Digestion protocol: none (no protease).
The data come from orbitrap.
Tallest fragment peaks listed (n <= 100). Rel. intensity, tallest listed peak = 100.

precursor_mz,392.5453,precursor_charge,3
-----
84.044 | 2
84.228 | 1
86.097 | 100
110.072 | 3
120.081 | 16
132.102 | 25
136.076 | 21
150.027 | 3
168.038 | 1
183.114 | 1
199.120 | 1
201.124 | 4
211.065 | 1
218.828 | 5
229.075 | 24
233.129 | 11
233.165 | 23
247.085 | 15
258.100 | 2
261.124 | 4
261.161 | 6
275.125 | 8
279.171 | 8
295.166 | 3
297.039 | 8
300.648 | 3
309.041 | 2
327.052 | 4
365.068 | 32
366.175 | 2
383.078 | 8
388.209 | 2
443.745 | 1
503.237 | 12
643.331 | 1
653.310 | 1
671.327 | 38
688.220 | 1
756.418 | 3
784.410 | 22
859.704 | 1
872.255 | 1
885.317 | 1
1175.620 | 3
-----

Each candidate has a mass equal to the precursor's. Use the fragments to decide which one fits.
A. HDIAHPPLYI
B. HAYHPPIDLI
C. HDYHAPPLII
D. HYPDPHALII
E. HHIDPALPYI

Chosen: E (HHIDPALPYI). b and y ions matched: 4 for A, 1 for B, 1 for C, 1 for D and 8 for E.

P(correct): 99%
Assigned peaks: y1 = 132.102; y2 = 295.166; b2 = 275.125; b3 = 388.209; b4 = 503.237; b5^2 = 300.648; b6 = 671.327; b7 = 784.410; b6-18 = 653.310; a6 = 643.331; a7 = 756.418; p = 1175.620; int(PY-28) = 233.129; int(PY) = 261.124; int(HID) = 366.175; Imm-L/I = 86.097; Imm-H = 110.072; Imm-Y = 136.076